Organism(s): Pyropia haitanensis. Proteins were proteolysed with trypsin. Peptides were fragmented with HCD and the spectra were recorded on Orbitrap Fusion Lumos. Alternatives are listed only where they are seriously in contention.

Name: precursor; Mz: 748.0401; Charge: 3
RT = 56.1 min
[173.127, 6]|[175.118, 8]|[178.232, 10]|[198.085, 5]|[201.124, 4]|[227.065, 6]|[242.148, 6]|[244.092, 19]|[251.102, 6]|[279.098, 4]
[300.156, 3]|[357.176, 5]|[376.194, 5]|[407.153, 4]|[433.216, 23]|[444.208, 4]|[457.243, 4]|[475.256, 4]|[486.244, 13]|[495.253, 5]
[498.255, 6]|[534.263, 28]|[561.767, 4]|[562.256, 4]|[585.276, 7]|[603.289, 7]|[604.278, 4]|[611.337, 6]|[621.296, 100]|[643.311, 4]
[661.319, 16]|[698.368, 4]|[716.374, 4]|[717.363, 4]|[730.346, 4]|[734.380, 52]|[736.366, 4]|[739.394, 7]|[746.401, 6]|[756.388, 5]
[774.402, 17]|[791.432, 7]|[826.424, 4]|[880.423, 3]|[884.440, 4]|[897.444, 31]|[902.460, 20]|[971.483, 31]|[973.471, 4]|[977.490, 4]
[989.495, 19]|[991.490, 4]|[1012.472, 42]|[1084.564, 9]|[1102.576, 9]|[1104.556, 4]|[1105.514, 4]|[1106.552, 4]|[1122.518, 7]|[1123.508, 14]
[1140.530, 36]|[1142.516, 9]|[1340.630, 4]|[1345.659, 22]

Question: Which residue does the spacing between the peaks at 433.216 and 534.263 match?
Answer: The step is 101.047; threonine (T) has residue mass 101.048 and matches it.

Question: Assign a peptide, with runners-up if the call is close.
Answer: YPTIGELQSIQDYLSTGSNR 0.99

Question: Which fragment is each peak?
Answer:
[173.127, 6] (internal-SI-CO)|[175.118, 8] (y1)|[178.232, 10] (?)|[198.085, 5] (?)|[201.124, 4] (internal-SI)|[227.065, 6] (?)|[242.148, 6] (internal-LQ)|[244.092, 19] (internal-QD)|[251.102, 6] (internal-DY-CO)|[279.098, 4] (internal-DY)
[300.156, 3] (internal-IGE)|[357.176, 5] (internal-IQD)|[376.194, 5] (y3)|[407.153, 4] (internal-QDY)|[433.216, 23] (y4)|[444.208, 4] (internal-SIQD)|[457.243, 4] (b4-H2O)|[475.256, 4] (b4)|[486.244, 13] (?)|[495.253, 5] (?)
[498.255, 6] (internal-PTIGE)|[534.263, 28] (y5)|[561.767, 4] (y10-H2O++)|[562.256, 4] (y10-NH3++)|[585.276, 7] (?)|[603.289, 7] (y6-H2O)|[604.278, 4] (?)|[611.337, 6] (internal-PTIGEL)|[621.296, 100] (y6)|[643.311, 4] (b6-H2O)
[661.319, 16] (b6)|[698.368, 4] (?)|[716.374, 4] (y7-H2O)|[717.363, 4] (?)|[730.346, 4] (?)|[734.380, 52] (y7)|[736.366, 4] (?)|[739.394, 7] (?)|[746.401, 6] (?)|[756.388, 5] (b7-H2O)
[774.402, 17] (b7)|[791.432, 7] (?)|[826.424, 4] (?)|[880.423, 3] (y8-NH3)|[884.440, 4] (?)|[897.444, 31] (y8)|[902.460, 20] (b8)|[971.483, 31] (b9-H2O)|[973.471, 4] (?)|[977.490, 4] (?)
[989.495, 19] (b9)|[991.490, 4] (y18++)|[1012.472, 42] (y9)|[1084.564, 9] (b10-H2O)|[1102.576, 9] (b10)|[1104.556, 4] (?)|[1105.514, 4] (?)|[1106.552, 4] (?)|[1122.518, 7] (y10-H2O)|[1123.508, 14] (y10-NH3)
[1140.530, 36] (y10)|[1142.516, 9] (?)|[1340.630, 4] (?)|[1345.659, 22] (b12)

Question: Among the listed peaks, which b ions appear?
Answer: b4, b6, b7, b8, b9, b10 and b12.

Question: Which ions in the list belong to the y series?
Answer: y1, y3, y4, y5, y6, y7, y8, y9, y10 and y18.